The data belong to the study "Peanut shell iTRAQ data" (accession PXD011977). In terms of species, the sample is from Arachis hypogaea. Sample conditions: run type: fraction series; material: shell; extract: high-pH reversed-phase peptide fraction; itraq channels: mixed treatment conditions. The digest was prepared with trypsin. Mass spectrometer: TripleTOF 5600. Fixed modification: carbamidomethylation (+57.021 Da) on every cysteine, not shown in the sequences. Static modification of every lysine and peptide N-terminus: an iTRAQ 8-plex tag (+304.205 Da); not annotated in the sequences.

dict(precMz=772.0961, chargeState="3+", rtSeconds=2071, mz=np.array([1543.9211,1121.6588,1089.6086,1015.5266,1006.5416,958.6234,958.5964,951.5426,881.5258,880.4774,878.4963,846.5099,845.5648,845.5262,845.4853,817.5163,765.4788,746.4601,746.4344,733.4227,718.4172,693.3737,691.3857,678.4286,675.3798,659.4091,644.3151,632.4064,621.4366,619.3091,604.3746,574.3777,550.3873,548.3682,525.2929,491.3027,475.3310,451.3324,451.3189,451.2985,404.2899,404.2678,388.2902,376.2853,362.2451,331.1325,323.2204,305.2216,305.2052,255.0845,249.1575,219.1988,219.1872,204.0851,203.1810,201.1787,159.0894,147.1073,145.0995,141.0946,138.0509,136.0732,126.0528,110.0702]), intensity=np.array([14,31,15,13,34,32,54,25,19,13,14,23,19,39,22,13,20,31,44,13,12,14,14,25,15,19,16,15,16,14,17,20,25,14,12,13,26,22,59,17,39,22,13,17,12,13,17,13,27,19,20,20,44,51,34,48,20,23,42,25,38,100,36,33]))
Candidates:
#1 VAVGDVIYIEAN[Deamidated]SGAVK 0.95
Mods: deamidation on N12 | Molecular formula: C90[13C]14H172N24[15N]2O32 | Precursor error: -16.3 ppm | Precursor neutral mass: 2313.266 Da | Residues the ladder does not order: V1-D5, V6-I7, I9-E10, A11-N12, S13-A15
Identified fragments: 376.2853 = a_1; 451.3189 = y_1; 550.3873 = y_2; 746.4344 = b_5; 765.4788 = y_5; 951.5426 = y_7; 958.5964 = b_7; 1121.6588 = b_8